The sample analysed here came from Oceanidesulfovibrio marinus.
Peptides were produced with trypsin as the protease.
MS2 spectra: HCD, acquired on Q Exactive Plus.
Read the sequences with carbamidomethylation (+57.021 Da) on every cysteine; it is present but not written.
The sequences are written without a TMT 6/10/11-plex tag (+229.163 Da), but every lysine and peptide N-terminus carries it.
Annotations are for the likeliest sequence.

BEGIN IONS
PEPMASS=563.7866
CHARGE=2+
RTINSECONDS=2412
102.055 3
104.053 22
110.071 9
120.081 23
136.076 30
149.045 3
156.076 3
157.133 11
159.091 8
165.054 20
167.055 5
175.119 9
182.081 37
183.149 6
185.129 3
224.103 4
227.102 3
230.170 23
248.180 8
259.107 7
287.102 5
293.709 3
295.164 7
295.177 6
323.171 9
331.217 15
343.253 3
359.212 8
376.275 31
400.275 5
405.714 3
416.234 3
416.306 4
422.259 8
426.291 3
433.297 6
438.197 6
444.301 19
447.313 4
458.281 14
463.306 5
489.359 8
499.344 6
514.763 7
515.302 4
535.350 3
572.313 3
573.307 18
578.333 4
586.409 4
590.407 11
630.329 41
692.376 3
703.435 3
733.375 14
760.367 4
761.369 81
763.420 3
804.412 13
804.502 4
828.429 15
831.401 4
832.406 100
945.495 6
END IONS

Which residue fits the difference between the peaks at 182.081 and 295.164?
Delta = 113.083; match: leucine or isoleucine (L/I) (residue mass 113.084).

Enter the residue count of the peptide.
8 amino acid residues.

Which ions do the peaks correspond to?
b6 832.41
b5 761.37
b4 630.33
y1 182.08
Imm-Y 136.08
tag ion 230.17
Imm-M 104.05
b3 573.31
a1 331.22
b2 458.28
a5 733.38
a6 804.41
internal AI-CO 157.13
b1 359.21
y2 295.16
b7 945.50
internal AI 185.13
Imm-E 102.06

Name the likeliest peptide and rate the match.
EVDGMAIY (high)

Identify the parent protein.
Carbohydrate ABC transporter substrate-binding protein (DQK91_16830, A0A6P1ZCR0), residues 240 to 247 (other genes whose proteins hold it: 1).

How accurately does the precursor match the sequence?
Theoretical m/z = 563.7862, thus error = +0.7 ppm.